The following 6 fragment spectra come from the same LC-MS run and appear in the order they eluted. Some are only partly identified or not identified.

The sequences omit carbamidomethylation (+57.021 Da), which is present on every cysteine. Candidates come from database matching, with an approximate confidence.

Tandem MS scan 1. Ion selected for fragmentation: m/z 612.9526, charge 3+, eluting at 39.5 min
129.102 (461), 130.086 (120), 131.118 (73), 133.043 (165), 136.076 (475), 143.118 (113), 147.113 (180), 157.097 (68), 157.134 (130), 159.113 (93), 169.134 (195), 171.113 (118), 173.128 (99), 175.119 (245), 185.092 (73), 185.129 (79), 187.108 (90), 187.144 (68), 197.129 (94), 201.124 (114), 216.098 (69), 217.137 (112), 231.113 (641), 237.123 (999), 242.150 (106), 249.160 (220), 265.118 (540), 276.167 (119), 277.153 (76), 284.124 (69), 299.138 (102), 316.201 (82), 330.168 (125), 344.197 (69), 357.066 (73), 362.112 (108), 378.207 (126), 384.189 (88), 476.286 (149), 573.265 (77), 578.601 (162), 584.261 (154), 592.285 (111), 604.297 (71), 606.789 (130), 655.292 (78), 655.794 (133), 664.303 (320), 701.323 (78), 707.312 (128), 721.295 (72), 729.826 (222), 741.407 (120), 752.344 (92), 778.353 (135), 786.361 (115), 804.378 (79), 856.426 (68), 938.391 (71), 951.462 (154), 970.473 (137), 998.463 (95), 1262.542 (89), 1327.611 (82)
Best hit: TYLMN(+0.98)GNANDQHTVTR at M+1, 0.90
Modified residues: deamidation on N5; Elemental formula: C75H118N24O28S; Calculated monoisotopic mass: 1834.8268 Da; Explained intensity: 46%; Protein: Uncharacterized protein (GL50803_0016916, A8B9I2); Residues: 316-331
Peaks accounted for:
129.102 461 ?
130.086 120 ?
131.118 73 ?
133.043 165 ?
136.076 475 Imm-Y
143.118 113 ?
147.113 180 ?
157.097 68 ?
157.134 130 ?
159.113 93 ?
169.134 195 ?
171.113 118 ?
173.128 99 TV-CO internal
175.119 245 y1
185.092 73 ?
185.129 79 ?
187.108 90 ?
187.144 68 ?
197.129 94 ?
201.124 114 TV internal
216.098 69 ?
217.137 112 ?
231.113 641 ?
237.123 999 a2
242.150 106 ?
249.160 220 YL-CO internal
265.118 540 b2
276.167 119 y2
277.153 76 YL internal
284.124 69 ?
299.138 102 ?
316.201 82 ?
330.168 125 ?
344.197 69 ?
357.066 73 ?
362.112 108 ?
378.207 126 b3
384.189 88 ?
476.286 149 y4
573.265 77 ?
578.601 162 ?
584.261 154 ?
592.285 111 ?
604.297 71 ?
606.789 130 y11 2+
655.292 78 y12-H2O 2+
655.794 133 y12-NH3 2+
664.303 320 y12 2+
701.323 78 ?
707.312 128 ?
721.295 72 ?
729.826 222 y13 2+
741.407 120 y6
752.344 92 ?
778.353 135 ?
786.361 115 y14 2+
804.378 79 ?
856.426 68 y7
938.391 71 ?
951.462 154 ?
970.473 137 y8
998.463 95 ?
1262.542 89 ?
1327.611 82 y12

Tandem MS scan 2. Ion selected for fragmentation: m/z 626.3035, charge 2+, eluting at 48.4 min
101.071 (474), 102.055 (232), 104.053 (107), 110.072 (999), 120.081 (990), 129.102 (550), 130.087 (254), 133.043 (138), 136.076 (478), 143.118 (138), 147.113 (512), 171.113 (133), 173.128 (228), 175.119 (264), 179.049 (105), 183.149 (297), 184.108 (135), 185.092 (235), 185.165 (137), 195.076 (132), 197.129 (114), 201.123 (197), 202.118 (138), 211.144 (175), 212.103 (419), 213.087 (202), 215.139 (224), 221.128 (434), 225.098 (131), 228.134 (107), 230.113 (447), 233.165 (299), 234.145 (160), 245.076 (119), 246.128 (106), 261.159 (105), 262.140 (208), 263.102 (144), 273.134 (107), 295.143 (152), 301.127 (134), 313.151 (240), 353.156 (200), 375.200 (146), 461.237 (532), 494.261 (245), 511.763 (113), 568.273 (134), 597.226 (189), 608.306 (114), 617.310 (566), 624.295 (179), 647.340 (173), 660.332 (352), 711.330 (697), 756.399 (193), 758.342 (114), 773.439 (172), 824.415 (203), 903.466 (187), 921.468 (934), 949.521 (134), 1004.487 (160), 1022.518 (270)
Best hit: GSEHAYIPYSK, 0.35 / other, 0.65
Peaks accounted for:
101.071 474 ?
102.055 232 Imm-E
104.053 107 ?
110.072 999 Imm-H
120.081 990 ?
129.102 550 y1-H2O
130.087 254 y1-NH3
133.043 138 ?
136.076 478 Imm-Y
143.118 138 ?
147.113 512 y1
171.113 133 ?
173.128 228 ?
175.119 264 ?
179.049 105 ?
183.149 297 ?
184.108 135 ?
185.092 235 ?
185.165 137 ?
195.076 132 ?
197.129 114 ?
201.123 197 ?
202.118 138 ?
211.144 175 ?
212.103 419 ?
213.087 202 ?
215.139 224 ?
221.128 434 ?
225.098 131 ?
228.134 107 ?
230.113 447 ?
233.165 299 ?
234.145 160 y2
245.076 119 ?
246.128 106 ?
261.159 105 ?
262.140 208 ?
263.102 144 ?
273.134 107 ?
295.143 152 ?
301.127 134 ?
313.151 240 ?
353.156 200 ?
375.200 146 ?
461.237 532 IPYS internal
494.261 245 y4
511.763 113 ?
568.273 134 ?
597.226 189 ?
608.306 114 ?
617.310 566 parent-H2O 2+
624.295 179 ?
647.340 173 ?
660.332 352 ?
711.330 697 ?
756.399 193 ?
758.342 114 b7
773.439 172 ?
824.415 203 y7-NH3
903.466 187 ?
921.468 934 ?
949.521 134 ?
1004.487 160 ?
1022.518 270 ?

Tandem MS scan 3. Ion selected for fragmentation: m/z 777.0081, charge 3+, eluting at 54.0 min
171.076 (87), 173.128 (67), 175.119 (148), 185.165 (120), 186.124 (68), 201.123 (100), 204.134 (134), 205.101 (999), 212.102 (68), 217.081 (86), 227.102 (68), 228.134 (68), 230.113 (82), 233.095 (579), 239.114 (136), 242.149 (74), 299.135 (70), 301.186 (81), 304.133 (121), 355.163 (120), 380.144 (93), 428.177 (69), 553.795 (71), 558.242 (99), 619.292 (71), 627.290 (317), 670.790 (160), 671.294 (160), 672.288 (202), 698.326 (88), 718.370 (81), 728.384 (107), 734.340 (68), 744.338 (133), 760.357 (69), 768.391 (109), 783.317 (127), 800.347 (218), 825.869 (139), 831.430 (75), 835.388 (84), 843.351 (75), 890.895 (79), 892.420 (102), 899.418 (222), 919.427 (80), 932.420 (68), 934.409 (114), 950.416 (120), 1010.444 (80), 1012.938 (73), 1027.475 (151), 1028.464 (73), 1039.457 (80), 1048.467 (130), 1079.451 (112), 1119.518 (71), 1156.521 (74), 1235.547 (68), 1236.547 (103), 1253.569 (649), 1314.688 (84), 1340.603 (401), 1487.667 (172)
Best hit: TMAGTSEYFSPEQVQNCGHGK at M+1, 0.99
Modified residues: only the fixed ones; Elemental formula: C97H146N28O35S2; Calculated monoisotopic mass: 2326.9947 Da; Explained intensity: 66%; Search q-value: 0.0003; Protein: Kinase, AGC PKA (GL50803_0086444, E2RTR4); Residues: 188-208
Peaks accounted for:
171.076 87 ?
173.128 67 ?
175.119 148 ?
185.165 120 ?
186.124 68 y2-H2O
201.123 100 ?
204.134 134 y2
205.101 999 a2
212.102 68 AGT-H2O internal
217.081 86 SE internal
227.102 68 PE internal
228.134 68 QV internal
230.113 82 AGT internal
233.095 579 b2
239.114 136 ?
242.149 74 ?
299.135 70 ?
301.186 81 ?
304.133 121 b3
355.163 120 PEQ internal
380.144 93 SEY internal
428.177 69 ?
553.795 71 ?
558.242 99 y5
619.292 71 ?
627.290 317 y11 2+
670.790 160 ?
671.294 160 ?
672.288 202 y6
698.326 88 ?
718.370 81 ?
728.384 107 ?
734.340 68 ?
744.338 133 y13 2+
760.357 69 ?
768.391 109 ?
783.317 127 y7-NH3
800.347 218 y7
825.869 139 y14 2+
831.430 75 ?
835.388 84 ?
843.351 75 ?
890.895 79 ?
892.420 102 ?
899.418 222 y8
919.427 80 ?
932.420 68 ?
934.409 114 ?
950.416 120 ?
1010.444 80 y9-NH3
1012.938 73 y18 2+
1027.475 151 y9
1028.464 73 ?
1039.457 80 y19-H2O 2+
1048.467 130 y19 2+
1079.451 112 ?
1119.518 71 ?
1156.521 74 y10
1235.547 68 y11-H2O
1236.547 103 y11-NH3
1253.569 649 y11
1314.688 84 ?
1340.603 401 y12
1487.667 172 y13

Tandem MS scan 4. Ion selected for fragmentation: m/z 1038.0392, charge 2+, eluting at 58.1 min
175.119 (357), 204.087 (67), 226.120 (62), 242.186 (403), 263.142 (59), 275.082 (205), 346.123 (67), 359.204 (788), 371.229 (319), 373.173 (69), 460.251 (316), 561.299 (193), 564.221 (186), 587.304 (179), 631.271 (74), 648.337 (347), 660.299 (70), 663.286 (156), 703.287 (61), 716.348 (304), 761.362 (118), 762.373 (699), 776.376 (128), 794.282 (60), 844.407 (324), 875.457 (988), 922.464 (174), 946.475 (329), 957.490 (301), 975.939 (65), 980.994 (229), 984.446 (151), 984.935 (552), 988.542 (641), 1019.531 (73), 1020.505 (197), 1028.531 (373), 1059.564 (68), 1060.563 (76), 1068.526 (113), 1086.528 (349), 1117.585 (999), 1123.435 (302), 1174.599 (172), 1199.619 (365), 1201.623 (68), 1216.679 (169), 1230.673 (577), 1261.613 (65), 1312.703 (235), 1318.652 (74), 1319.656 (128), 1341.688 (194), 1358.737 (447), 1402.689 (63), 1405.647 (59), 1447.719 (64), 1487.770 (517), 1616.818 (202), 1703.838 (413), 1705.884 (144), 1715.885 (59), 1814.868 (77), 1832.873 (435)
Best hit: LKESEEQLEILNSTTPSR at M+1, 0.99
Modified residues: none; Elemental formula: C87H148N24O34; Calculated monoisotopic mass: 2073.0590 Da; Explained intensity: 73%; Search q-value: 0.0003; Protein: Ankyrin repeat protein 1 (GL50803_0041212, A0A644EYT1); Residues: 436-453
Peaks accounted for:
175.119 357 y1
204.087 67 ?
226.120 62 ?
242.186 403 b2
263.142 59 ?
275.082 205 ?
346.123 67 ESE internal
359.204 788 y3
371.229 319 b3
373.173 69 ?
460.251 316 y4
561.299 193 y5
564.221 186 ?
587.304 179 b5
631.271 74 ?
648.337 347 y6
660.299 70 ?
663.286 156 ?
703.287 61 ?
716.348 304 b6
761.362 118 ?
762.373 699 y7
776.376 128 ?
794.282 60 ?
844.407 324 b7
875.457 988 y8
922.464 174 ?
946.475 329 ?
957.490 301 b8
975.939 65 ?
980.994 229 y17 2+
984.446 151 ?
984.935 552 ?
988.542 641 y9
1019.531 73 ?
1020.505 197 ?
1028.531 373 parent-H2O 2+
1059.564 68 ?
1060.563 76 ?
1068.526 113 b9-H2O
1086.528 349 b9
1117.585 999 y10
1123.435 302 ?
1174.599 172 ?
1199.619 365 b10
1201.623 68 ?
1216.679 169 ?
1230.673 577 y11
1261.613 65 ?
1312.703 235 b11
1318.652 74 ?
1319.656 128 ?
1341.688 194 y12-NH3
1358.737 447 y12
1402.689 63 ?
1405.647 59 ?
1447.719 64 ?
1487.770 517 y13
1616.818 202 y14
1703.838 413 y15
1705.884 144 ?
1715.885 59 b15
1814.868 77 y16-H2O
1832.873 435 y16

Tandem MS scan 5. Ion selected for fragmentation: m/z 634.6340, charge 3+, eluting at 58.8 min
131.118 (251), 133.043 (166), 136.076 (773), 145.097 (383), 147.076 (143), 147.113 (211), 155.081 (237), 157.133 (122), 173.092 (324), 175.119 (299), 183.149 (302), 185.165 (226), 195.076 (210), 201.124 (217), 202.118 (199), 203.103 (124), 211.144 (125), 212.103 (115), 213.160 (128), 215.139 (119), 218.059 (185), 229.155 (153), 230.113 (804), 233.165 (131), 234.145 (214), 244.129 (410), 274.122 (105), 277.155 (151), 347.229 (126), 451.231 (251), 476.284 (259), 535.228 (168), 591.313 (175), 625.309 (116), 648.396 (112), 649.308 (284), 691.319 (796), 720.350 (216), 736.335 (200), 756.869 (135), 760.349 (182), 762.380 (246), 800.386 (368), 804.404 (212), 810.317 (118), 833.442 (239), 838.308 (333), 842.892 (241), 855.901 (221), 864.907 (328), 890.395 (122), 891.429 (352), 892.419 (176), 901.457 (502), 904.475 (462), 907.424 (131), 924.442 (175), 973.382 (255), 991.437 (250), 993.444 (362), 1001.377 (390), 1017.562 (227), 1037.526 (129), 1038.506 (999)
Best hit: ATESDNEHLALEDLSTR at M+1, 0.99
Modified residues: none; Elemental formula: C77H125N23O33; Calculated monoisotopic mass: 1899.8810 Da; Explained intensity: 25%; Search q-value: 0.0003; Protein: Ankyrin repeat protein 1 (GL50803_0040390, A8B7M2); Residues: 357-373
Peaks accounted for:
131.118 251 ?
133.043 166 ?
136.076 773 ?
145.097 383 a2
147.076 143 ?
147.113 211 ?
155.081 237 b2-H2O
157.133 122 ?
173.092 324 b2
175.119 299 y1
183.149 302 ?
185.165 226 ?
195.076 210 ?
201.124 217 ?
202.118 199 ?
203.103 124 ?
211.144 125 ?
212.103 115 ?
213.160 128 ?
215.139 119 ?
218.059 185 ?
229.155 153 ?
230.113 804 ?
233.165 131 ?
234.145 214 ?
244.129 410 ?
274.122 105 ?
277.155 151 ?
347.229 126 ?
451.231 251 EHLA internal
476.284 259 y4
535.228 168 ?
591.313 175 y5
625.309 116 ?
648.396 112 ?
649.308 284 ?
691.319 796 ?
720.350 216 y6
736.335 200 ?
756.869 135 y13 2+
760.349 182 ?
762.380 246 ?
800.386 368 y14 2+
804.404 212 ?
810.317 118 ?
833.442 239 y7
838.308 333 ?
842.892 241 ?
855.901 221 y15-H2O 2+
864.907 328 y15 2+
890.395 122 ?
891.429 352 ?
892.419 176 ?
901.457 502 ?
904.475 462 y8
907.424 131 ?
924.442 175 ?
973.382 255 ?
991.437 250 ?
993.444 362 ?
1001.377 390 ?
1017.562 227 y9
1037.526 129 ?
1038.506 999 ?

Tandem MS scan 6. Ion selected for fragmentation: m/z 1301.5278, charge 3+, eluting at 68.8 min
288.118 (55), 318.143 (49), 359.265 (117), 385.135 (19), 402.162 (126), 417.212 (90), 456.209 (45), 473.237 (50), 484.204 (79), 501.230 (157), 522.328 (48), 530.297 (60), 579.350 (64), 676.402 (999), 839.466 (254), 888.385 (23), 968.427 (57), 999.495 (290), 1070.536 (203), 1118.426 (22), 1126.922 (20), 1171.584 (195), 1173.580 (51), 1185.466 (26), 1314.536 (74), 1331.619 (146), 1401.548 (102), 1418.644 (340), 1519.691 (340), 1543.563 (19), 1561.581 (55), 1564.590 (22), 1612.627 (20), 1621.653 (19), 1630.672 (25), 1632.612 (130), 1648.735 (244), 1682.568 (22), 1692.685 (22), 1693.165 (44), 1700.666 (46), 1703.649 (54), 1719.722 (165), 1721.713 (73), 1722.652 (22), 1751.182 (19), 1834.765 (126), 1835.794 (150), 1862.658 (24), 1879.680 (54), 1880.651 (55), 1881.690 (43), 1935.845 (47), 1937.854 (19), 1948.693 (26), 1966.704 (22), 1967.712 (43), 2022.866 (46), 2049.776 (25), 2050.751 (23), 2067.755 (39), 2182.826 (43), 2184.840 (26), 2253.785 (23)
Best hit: TDANVCNLCHESCASCSTNAETSCTACYPGYVLK at M+2, 0.95
Modified residues: only the fixed ones; Elemental formula: C155H242N46O60S6; Calculated monoisotopic mass: 3899.5624 Da; Explained intensity: 77%; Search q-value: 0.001; Protein: VSP AS8 (GL50803_0040591, A0A644F515); Residues: 339-372
Peaks accounted for:
288.118 55 b3
318.143 49 YPG internal
359.265 117 y3
385.135 19 b4-NH3
402.162 126 b4
417.212 90 PGYV internal
456.209 45 ?
473.237 50 a5
484.204 79 b5-NH3
501.230 157 b5
522.328 48 y4
530.297 60 PGYVL internal
579.350 64 y5
676.402 999 y6
839.466 254 y7
888.385 23 b8
968.427 57 ?
999.495 290 y8
1070.536 203 y9
1118.426 22 ?
1126.922 20 b20 2+
1171.584 195 y10
1173.580 51 ?
1185.466 26 b10
1314.536 74 ?
1331.619 146 y11
1401.548 102 b12
1418.644 340 y12
1519.691 340 y13
1543.563 19 b13-H2O
1561.581 55 b13
1564.590 22 ?
1612.627 20 ?
1621.653 19 ?
1630.672 25 ?
1632.612 130 b14
1648.735 244 y14
1682.568 22 ?
1692.685 22 ?
1693.165 44 ?
1700.666 46 y29 2+
1703.649 54 ?
1719.722 165 ?
1721.713 73 ?
1722.652 22 ?
1751.182 19 ?
1834.765 126 ?
1835.794 150 ?
1862.658 24 b16-NH3
1879.680 54 b16
1880.651 55 ?
1881.690 43 ?
1935.845 47 ?
1937.854 19 ?
1948.693 26 b17-H2O
1966.704 22 b17
1967.712 43 b17 isotope
2022.866 46 ?
2049.776 25 ?
2050.751 23 b18-NH3
2067.755 39 b18
2182.826 43 ?
2184.840 26 ?
2253.785 23 ?

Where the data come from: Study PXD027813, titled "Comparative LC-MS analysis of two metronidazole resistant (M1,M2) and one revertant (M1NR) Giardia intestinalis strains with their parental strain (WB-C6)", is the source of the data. The biological source of the sample is Giardia lamblia ATCC 50803. Digestion protease: trypsin. Recorded with HCD fragmentation (instrument: Q Exactive Plus).